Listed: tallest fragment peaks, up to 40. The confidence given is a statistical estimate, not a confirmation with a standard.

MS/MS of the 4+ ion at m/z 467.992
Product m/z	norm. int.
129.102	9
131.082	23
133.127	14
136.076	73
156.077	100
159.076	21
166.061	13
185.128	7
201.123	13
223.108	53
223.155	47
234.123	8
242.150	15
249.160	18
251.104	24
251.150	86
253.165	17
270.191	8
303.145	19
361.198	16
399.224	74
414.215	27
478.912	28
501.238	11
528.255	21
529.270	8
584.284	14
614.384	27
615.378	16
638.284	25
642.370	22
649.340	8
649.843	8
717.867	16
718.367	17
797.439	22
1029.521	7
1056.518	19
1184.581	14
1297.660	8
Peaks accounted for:
156.077  y_1
251.150  int(IH)
399.224  y_6(2+)
136.076  Y immonium
223.108  int(SY-CO)
223.155  int(IH-CO)
478.912  y_12(3+)
414.215  int(YIH)
251.104  int(SY)
131.082  a_2
797.439  y_6
159.076  b_2
528.255  y_4
1056.518  y_9
303.145  y_2
718.367  y_12(2+) M+1
717.867  y_12(2+)
242.150  int(LQ)
1184.581  y_10
1297.660  y_11
270.191  int(LR)
649.843  y_11(2+) M+1
649.340  y_11(2+)
Leading candidate: ASYIHLQGSDLRPQFH
Probability correct: 99%
Also possible: -
PTMs: none; Chemical formula: C84H125N25O24; Intensity explained: 75%; Bond coverage: 9 of 15; Measured neutral mass: 1867.939 Da

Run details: The specimen is from Homo sapiens. Recorded for this sample: material: cultured cells; fraction: HILIC fraction 11. Fragmentation technique: HCD.